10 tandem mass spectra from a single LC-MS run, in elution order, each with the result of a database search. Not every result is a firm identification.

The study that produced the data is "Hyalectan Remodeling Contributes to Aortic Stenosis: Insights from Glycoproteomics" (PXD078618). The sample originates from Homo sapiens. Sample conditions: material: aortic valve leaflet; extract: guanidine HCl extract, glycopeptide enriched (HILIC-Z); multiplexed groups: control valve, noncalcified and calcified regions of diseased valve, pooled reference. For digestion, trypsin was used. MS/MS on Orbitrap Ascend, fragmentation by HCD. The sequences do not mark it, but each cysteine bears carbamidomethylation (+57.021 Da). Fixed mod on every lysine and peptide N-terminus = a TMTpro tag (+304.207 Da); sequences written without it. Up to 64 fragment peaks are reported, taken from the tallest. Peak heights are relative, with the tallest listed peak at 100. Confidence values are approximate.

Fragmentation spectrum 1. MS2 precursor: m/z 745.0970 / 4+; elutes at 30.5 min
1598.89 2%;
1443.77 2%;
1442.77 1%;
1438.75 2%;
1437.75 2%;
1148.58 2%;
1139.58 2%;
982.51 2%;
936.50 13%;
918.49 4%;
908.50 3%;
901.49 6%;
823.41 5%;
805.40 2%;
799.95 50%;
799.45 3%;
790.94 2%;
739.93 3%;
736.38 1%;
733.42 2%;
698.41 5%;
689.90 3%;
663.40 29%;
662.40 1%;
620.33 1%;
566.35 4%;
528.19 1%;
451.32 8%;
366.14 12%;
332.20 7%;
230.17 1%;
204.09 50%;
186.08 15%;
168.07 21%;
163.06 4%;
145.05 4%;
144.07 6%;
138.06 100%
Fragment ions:
* 451.32 = y1+ +K
* 566.35 = y2+ +D
* 663.40 = y3+ +P
* 332.20 = y3++
* 620.33 = b3+ +NNS
* 733.42 = b4+ +I
* 138.06 = HexNAc fragment
* 144.07 = HexNAc fragment
* 168.07 = HexNAc-2H2O
* 186.08 = HexNAc-H2O
* 204.09 = HexNAc
* 366.14 = HexHexNAc
* 528.19 = Hex2HexNAc
* 698.41 = Y0++
* 799.95 = Y1++
* 901.49 = Y2++
* 982.51 = Y3++
* 1598.89 = Y1+
Top candidate: N[Glycan:HexNAc3Hex6]NSIPDK (0.90)

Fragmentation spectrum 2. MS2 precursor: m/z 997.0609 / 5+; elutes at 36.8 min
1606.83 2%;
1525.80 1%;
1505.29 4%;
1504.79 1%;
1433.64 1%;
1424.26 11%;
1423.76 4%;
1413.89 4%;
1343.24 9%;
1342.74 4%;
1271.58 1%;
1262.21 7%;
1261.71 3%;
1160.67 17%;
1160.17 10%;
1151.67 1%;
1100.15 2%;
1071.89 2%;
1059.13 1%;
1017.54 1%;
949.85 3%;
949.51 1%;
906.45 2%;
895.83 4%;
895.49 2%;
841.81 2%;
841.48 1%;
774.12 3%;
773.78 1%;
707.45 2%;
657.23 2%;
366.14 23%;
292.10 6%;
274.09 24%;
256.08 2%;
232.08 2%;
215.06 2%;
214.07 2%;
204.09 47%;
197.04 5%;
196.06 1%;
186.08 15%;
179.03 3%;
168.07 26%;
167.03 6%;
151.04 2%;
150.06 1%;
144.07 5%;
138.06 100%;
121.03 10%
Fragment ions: nothing assigned
Top candidate: no confident match

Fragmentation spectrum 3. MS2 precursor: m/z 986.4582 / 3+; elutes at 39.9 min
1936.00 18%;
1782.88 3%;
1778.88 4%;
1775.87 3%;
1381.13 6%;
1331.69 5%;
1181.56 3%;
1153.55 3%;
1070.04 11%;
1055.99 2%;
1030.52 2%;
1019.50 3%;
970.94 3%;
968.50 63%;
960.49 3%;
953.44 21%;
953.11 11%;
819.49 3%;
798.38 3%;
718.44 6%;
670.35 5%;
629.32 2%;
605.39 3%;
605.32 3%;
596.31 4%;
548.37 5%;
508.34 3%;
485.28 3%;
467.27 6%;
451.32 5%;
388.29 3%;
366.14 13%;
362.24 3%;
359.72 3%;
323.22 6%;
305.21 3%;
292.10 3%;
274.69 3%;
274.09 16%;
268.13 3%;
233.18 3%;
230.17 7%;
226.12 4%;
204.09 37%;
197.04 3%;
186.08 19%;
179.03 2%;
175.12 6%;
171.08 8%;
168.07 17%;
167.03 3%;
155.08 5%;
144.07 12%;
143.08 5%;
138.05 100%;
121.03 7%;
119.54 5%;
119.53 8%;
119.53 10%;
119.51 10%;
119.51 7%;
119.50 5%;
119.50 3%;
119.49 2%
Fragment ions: nothing assigned
Top candidate: no reliable match

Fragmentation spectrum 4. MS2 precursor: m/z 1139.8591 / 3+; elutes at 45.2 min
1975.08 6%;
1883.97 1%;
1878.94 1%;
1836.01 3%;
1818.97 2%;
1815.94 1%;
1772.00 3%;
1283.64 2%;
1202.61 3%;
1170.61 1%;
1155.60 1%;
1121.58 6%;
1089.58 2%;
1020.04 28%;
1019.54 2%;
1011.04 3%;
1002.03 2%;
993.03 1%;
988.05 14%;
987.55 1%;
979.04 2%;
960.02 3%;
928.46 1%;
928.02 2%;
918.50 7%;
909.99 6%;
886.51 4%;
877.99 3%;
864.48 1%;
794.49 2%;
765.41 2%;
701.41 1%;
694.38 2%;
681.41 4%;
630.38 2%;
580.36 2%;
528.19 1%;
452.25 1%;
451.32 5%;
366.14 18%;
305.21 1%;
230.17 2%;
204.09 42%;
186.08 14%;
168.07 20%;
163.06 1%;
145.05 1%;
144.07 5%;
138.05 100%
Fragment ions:
* 451.32 = y1+ +K
* 580.36 = y2+ +E
* 681.41 = y3+ +T
* 794.49 = y4+ +L
* 452.25 = b1+ +M[Oxidation]
* 694.38 = b3+ +LE
* 765.41 = b4+ +A
* 1155.60 = b7+ +YNL
* 630.38 = b3-CH4SO+
* 701.41 = b4-CH4SO+
* 864.48 = b5-CH4SO+
* 138.05 = HexNAc fragment
* 144.07 = HexNAc fragment
* 168.07 = HexNAc-2H2O
* 186.08 = HexNAc-H2O
* 204.09 = HexNAc
* 366.14 = HexHexNAc
* 528.19 = Hex2HexNAc
* 918.50 = Y0++
* 1020.04 = Y1++
* 1121.58 = Y2++
* 1202.61 = Y3++
* 1283.64 = Y4++
* 1836.01 = Y0+
* 305.21 = tag ion
Top candidate: M[Oxidation]LEAYN[Glycan:HexNAc3Hex6]LTEK (0.90)

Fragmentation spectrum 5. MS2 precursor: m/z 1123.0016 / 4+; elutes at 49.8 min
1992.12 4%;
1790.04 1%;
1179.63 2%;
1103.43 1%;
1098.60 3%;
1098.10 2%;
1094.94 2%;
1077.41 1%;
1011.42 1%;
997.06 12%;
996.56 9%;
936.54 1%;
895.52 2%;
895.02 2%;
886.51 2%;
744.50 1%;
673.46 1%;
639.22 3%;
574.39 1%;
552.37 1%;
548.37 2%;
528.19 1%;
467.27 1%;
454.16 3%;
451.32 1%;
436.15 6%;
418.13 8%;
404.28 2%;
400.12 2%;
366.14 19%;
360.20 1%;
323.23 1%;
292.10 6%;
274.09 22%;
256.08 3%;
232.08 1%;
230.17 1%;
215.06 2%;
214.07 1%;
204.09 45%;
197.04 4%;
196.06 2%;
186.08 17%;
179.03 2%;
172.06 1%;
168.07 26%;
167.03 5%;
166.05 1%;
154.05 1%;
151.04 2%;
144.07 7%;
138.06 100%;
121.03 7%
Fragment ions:
* 451.32 = y1+ +K
* 552.37 = y2+ +T
* 404.28 = b1+ +V
* 574.39 = b3+ +GL
* 673.46 = b4+ +V
* 744.50 = b5+ +A
* 138.06 = HexNAc fragment
* 144.07 = HexNAc fragment
* 168.07 = HexNAc-2H2O
* 186.08 = HexNAc-H2O
* 204.09 = HexNAc
* 274.09 = NeuAc-H2O
* 292.10 = NeuAc
* 366.14 = HexHexNAc
* 528.19 = Hex2HexNAc
* 895.02 = Y0++
* 996.56 = Y1++
* 1098.10 = Y2++
* 1992.12 = Y1+
* 895.52 = Y0++ isotope
* 997.06 = Y1++ isotope
* 1098.60 = Y2++ isotope
Top candidate: VGLVAYSN[Glycan:HexNAc5Hex5NeuAc3]ETK via the M+1 peak (0.90)

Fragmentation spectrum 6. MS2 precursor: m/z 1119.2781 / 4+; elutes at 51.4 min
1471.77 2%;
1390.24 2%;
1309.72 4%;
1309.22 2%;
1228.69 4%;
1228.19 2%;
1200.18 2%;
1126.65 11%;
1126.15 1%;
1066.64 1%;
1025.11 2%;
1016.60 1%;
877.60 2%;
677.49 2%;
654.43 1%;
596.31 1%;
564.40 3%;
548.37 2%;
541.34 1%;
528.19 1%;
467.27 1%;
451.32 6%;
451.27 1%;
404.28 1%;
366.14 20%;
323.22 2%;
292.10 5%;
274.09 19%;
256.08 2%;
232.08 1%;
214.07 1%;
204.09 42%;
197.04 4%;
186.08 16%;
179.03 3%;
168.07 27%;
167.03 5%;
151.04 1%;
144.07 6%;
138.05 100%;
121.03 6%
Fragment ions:
* 451.32 = y1+ +K
* 564.40 = y2+ +L
* 677.49 = y3+ +L
* 877.60 = y5+ +SI
* 404.28 = b1+ +V
* 541.34 = b2+ +H
* 654.43 = b3+ +I
* 138.05 = HexNAc fragment
* 144.07 = HexNAc fragment
* 168.07 = HexNAc-2H2O
* 186.08 = HexNAc-H2O
* 204.09 = HexNAc
* 274.09 = NeuAc-H2O
* 292.10 = NeuAc
* 366.14 = HexHexNAc
* 528.19 = Hex2HexNAc
* 1025.11 = Y0++
* 1126.65 = Y1++
* 1228.19 = Y2++
* 1309.22 = Y3++
* 1390.24 = Y4++
* 1228.69 = Y2++ isotope
* 1309.72 = Y3++ isotope
Top candidate: VHINTTSDSILLK with an N-glycan of about 2425 Da, composition not settled (0.90)

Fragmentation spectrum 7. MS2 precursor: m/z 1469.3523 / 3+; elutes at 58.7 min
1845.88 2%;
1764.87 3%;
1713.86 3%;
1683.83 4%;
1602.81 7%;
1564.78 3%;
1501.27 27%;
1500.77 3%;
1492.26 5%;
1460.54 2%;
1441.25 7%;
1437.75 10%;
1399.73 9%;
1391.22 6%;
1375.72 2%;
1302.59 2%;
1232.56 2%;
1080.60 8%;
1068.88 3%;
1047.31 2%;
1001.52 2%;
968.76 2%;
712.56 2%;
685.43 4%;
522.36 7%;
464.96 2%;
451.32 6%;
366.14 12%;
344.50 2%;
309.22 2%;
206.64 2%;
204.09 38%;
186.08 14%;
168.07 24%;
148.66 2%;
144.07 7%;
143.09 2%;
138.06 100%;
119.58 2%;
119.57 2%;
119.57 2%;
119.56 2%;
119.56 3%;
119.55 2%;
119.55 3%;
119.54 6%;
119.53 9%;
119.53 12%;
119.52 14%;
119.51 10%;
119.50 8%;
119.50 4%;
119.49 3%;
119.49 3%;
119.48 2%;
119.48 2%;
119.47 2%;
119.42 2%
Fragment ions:
* 451.32 = y1+ +K
* 522.36 = y2+ +A
* 685.43 = y3+ +Y
* 1080.60 = b6+
* 1437.75 = b9+ +LED
* 1713.86 = b11+ +FE
* 138.06 = HexNAc fragment
* 144.07 = HexNAc fragment
* 168.07 = HexNAc-2H2O
* 186.08 = HexNAc-H2O
* 204.09 = HexNAc
* 366.14 = HexHexNAc
* 1068.88 = Y2+++
* 1399.73 = Y0++
* 1501.27 = Y1++
* 1602.81 = Y2++
* 1683.83 = Y3++
* 1764.87 = Y4++
* 1845.88 = Y5++
Top candidate: YELRVDLEDFENNTAYAK with an N-glycan of about 1607 Da, composition not settled, taking the precursor as the M+1 isotope peak (0.90)

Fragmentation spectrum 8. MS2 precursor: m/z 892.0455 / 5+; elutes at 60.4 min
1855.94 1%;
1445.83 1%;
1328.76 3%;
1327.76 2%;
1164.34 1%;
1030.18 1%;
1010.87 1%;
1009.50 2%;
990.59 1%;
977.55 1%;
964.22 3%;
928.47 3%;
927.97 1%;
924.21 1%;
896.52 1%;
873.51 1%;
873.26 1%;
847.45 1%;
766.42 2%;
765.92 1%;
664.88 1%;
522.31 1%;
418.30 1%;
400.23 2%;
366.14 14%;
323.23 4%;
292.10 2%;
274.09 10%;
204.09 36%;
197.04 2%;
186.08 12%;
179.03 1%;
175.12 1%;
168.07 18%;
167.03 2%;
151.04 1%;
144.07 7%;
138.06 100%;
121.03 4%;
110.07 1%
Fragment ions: nothing assigned
Top candidate: unassigned

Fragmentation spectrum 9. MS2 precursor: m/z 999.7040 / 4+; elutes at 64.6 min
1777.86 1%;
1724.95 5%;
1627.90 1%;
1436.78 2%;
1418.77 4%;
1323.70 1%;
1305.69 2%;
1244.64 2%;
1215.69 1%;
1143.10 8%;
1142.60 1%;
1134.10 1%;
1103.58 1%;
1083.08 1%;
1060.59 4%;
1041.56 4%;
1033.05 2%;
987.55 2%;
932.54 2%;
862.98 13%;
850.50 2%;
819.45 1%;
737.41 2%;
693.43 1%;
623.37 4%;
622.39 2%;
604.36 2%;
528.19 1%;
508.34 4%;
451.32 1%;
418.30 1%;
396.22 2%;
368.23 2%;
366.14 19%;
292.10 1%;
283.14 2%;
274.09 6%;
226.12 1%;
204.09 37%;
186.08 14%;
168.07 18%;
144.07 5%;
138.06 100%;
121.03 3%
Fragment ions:
* 451.32 = y1+ +K
* 508.34 = y2+ +G
* 623.37 = y3+ +D
* 693.43 = b4+
* 1041.56 = b7+ +SNF
* 138.06 = HexNAc fragment
* 144.07 = HexNAc fragment
* 168.07 = HexNAc-2H2O
* 186.08 = HexNAc-H2O
* 204.09 = HexNAc
* 274.09 = NeuAc-H2O
* 292.10 = NeuAc
* 366.14 = HexHexNAc
* 528.19 = Hex2HexNAc
* 1143.10 = Y1++
* 1244.64 = Y2++
Top candidate: GAFISN[Glycan:HexNAc4Hex5NeuAc1]FSMTVDGK (0.90)

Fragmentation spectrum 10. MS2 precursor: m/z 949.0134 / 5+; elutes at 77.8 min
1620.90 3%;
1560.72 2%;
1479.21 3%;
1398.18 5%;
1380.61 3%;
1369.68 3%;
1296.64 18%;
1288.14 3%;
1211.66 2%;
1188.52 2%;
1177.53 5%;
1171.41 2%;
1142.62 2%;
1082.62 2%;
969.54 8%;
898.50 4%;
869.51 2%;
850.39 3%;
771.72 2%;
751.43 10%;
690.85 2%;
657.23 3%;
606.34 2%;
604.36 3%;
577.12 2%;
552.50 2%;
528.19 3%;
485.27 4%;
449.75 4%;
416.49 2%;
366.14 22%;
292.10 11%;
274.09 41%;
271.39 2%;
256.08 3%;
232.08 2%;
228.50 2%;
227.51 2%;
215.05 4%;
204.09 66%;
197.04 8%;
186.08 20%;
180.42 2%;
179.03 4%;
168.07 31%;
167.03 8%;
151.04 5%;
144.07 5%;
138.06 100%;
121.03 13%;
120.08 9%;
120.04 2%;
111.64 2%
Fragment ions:
* 604.36 = b3+ +LDA
* 751.43 = b4+ +F
* 898.50 = b5+ +F
* 969.54 = b6+ +A
* 1082.62 = b7+ +L
* 1211.66 = b8+ +E
* 138.06 = HexNAc fragment
* 144.07 = HexNAc fragment
* 168.07 = HexNAc-2H2O
* 186.08 = HexNAc-H2O
* 204.09 = HexNAc
* 274.09 = NeuAc-H2O
* 292.10 = NeuAc
* 366.14 = HexHexNAc
* 528.19 = Hex2HexNAc
* 657.23 = HexHexNAcNeuAc
* 1296.64 = Y1++
* 1369.68 = Y1+Fuc++
* 1398.18 = Y2++
* 1479.21 = Y3++
* 120.08 = immonium F
Top candidate: LDAFFALEGFPTEPN[Glycan:HexNAc4Hex5Fuc1NeuAc2]SSSR via the M+1 peak (0.90)